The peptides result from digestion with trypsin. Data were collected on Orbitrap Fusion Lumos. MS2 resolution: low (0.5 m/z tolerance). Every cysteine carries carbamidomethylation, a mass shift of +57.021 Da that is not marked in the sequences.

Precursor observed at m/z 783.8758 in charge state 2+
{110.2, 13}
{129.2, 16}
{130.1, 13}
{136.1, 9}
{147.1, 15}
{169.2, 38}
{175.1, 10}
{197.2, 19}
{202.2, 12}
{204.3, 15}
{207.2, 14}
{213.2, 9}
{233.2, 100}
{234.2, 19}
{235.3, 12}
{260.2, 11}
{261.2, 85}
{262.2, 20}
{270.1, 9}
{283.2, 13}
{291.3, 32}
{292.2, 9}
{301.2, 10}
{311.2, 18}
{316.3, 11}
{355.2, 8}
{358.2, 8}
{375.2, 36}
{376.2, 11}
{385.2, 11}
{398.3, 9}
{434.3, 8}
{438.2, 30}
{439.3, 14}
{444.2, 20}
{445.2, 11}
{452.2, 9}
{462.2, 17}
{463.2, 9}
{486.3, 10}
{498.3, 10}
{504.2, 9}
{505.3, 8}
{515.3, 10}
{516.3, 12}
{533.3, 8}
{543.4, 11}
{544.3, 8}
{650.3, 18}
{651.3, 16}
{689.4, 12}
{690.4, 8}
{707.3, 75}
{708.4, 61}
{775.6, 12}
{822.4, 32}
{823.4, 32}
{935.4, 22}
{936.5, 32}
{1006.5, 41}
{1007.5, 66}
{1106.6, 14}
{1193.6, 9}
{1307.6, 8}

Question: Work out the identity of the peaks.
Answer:
* 147.1 = y1 +K
* 204.3 = y2 +G
* 291.3 = y3 +S
* 438.2 = y4 +F
* 650.3 = y6 +PD
* 707.3 = y7 +G
* 822.4 = y8 +D
* 935.4 = y9 +L
* 1006.5 = y10 +A
* 261.2 = b2 +M(ox)L
* 375.2 = b3 +N
* 462.2 = b4 +S
* 129.2 = y1-H2O
* 689.4 = y7-H2O
* 358.2 = b3-NH3
* 444.2 = b4-H2O
* 543.4 = b5-H2O
* 233.2 = a2
* 434.3 = a4
* 533.3 = a5
* 376.2 = b3 M+1

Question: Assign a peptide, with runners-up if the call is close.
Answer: M(ox)LNSVALDGPDFSGK
Match probability: 0.99

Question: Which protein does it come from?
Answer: Putative thymidylate kinase (SPN3US_0100, G5DEJ3), residues 1 to 15.